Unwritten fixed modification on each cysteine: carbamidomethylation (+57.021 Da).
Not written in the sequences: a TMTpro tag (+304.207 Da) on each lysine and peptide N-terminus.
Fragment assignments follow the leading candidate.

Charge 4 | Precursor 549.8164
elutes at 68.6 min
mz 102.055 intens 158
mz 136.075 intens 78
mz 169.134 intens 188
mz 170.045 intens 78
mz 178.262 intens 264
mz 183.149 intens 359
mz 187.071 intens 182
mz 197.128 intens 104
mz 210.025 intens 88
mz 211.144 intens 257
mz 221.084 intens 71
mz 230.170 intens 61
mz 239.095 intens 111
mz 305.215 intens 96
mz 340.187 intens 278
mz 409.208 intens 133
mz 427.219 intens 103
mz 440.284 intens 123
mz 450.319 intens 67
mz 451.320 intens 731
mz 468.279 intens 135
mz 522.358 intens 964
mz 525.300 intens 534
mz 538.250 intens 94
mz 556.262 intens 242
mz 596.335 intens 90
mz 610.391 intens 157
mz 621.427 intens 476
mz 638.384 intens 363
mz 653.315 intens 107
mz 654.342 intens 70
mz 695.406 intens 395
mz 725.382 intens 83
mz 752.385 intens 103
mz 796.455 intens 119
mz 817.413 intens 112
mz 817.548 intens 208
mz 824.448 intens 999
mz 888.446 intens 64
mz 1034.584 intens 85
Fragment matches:
ion	m/z
y1	451.320
y2	522.358
y3	621.427
y5	817.548
b1	468.279
b2	525.300
b3	638.384
b4	695.406
b5	824.448
b7	1034.584
a1	440.284
a3	610.391
a5	796.455
int. PV-CO	169.134
int. PL-CO	183.149
int. GE	187.071
int. PV	197.128
int. PL	211.144
int. EPL	340.187
int. PLES	427.219
int. PLESE	556.262
int. PLESEP	653.315
Imm-E	102.055
Imm-Y	136.075
intact tag	305.215
Best match: YGIGEPLESEPVVAK
Match probability: 99%
PTMs: only the fixed ones
Elemental formula: C88[13C]14H164N18[15N]4O30
Monoisotopic mass: 2195.2335 Da
Precursor mass error: +1.4 ppm
Explained intensity: 83%
Bond coverage: 10 of 14
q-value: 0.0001
Protein match: Titin (Ttn, A2ASS6)
Measured neutral mass: 2195.236 Da

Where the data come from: The sample derives from Mus musculus. Sample conditions: material: heart. The digesting enzyme was trypsin. Instrument and fragmentation method: Orbitrap Fusion Lumos, HCD.